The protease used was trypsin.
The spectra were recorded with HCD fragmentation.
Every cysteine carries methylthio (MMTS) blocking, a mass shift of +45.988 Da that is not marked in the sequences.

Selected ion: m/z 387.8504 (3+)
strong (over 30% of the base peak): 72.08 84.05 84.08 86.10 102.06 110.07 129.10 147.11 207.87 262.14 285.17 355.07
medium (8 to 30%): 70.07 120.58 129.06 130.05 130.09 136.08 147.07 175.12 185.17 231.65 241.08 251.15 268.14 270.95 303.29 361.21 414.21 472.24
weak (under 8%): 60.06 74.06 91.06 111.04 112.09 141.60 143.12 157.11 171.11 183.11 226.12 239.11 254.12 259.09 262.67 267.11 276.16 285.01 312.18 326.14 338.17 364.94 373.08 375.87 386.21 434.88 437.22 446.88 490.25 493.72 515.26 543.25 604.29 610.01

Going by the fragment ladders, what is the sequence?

The neutral mass is 1160.529 Da for the 3+ precursor at m/z 387.8504.

From a start of water plus a proton (19.018), the y ions read from the C-terminal end:
y1 147.11: +128.09 = K
y2 262.14: +115.03 = D
y3 361.21: +99.07 = V
y4 490.25: +129.04 = E
From the last y ion up to MH+: 671.29 = a gap, not read here

With a proton (1.007) as the starting point, the b ladder from the N-terminus reads:
b2 285.17: +284.16 = a gap that could be Q + R
b3 414.21: +129.04 = E
b4 543.25: +129.04 = E

Joining the ladders at b 543.25 and y 490.25: 129.04 = E

Together the steps give [284.16 Da]EEEEVDK, with each open stretch written as its mass.

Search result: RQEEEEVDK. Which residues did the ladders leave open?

Gap 284.16 -> RQ (284.160)
Total: 1160.531 Da calculated, 1160.529 Da from the precursor.

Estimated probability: 0.99
Interpreted peaks: y1 147.11, y1++ 74.06, y2 262.14, y3 361.21, y4 490.25, b2 285.17, b3 414.21, b4 543.25, y1-H2O 129.10, y1-NH3 130.09, y4-H2O 472.24, b2-NH3 268.14, a3 386.21, a4 515.26, imm. V 72.08, imm. E-H2O 84.05, imm. K-NH3 84.08, imm. E 102.06, imm. R-NH3 112.09